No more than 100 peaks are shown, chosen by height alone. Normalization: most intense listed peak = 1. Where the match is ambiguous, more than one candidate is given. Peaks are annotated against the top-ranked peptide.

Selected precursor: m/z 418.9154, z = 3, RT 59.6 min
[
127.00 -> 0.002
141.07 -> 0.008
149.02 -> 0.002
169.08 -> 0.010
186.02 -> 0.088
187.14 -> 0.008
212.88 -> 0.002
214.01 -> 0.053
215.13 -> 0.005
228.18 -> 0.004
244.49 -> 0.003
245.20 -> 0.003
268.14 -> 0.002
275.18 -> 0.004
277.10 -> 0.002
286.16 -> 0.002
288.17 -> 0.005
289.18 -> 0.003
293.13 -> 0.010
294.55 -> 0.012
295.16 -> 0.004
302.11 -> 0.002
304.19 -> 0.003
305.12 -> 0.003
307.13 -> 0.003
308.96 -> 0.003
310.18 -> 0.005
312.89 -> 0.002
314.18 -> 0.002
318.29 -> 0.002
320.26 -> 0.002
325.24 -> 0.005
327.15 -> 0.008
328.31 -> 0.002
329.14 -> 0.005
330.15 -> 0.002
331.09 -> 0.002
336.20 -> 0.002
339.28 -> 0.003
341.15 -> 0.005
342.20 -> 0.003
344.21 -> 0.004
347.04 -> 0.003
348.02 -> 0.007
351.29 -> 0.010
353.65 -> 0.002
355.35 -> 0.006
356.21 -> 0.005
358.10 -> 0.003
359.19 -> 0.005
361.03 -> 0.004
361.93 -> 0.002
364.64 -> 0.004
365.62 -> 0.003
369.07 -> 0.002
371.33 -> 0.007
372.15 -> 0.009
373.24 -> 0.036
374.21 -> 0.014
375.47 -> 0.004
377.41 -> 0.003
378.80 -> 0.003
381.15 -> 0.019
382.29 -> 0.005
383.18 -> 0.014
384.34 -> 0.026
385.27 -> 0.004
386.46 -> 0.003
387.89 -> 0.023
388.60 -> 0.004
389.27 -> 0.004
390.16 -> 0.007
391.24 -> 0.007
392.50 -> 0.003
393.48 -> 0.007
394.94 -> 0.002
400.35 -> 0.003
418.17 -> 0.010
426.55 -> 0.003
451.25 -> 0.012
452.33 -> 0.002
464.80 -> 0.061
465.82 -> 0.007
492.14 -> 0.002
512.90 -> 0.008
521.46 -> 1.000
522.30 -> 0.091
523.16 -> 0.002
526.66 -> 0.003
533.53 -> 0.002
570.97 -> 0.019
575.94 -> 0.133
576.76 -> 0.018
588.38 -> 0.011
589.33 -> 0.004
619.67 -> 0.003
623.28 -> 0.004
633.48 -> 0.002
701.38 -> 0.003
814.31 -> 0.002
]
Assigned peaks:
  464.80 y7++
  521.46 y8++
  214.01 b2+
  186.02 a2+
Best candidate: NVLNLLHYLR (99%)
Chemical formula: C58H95N17O14
Theoretical neutral mass: 1253.7244 Da
Intensity explained: 61%
Bonds covered: 2 of 9
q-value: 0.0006
Measured neutral mass: 1253.724 Da

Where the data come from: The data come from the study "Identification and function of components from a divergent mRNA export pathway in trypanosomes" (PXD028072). The sample was obtained from Trypanosoma cruzi Dm28c. The study looks for protein interactors of the mRNA export factors TcSub2 and TceIF4AIII in Trypanosoma cruzi, to find new parts of the trypanosome mRNA maturation and export machinery. Each bait purification is paired with a wild-type control purification. Experimental condition: strain: Dm28c; treatment: pull-down bait TcSub2. Digestion: trypsin. Spectra were acquired on LTQ Orbitrap XL ETD. Fragments were measured at unit resolution, so match them within 0.5 m/z.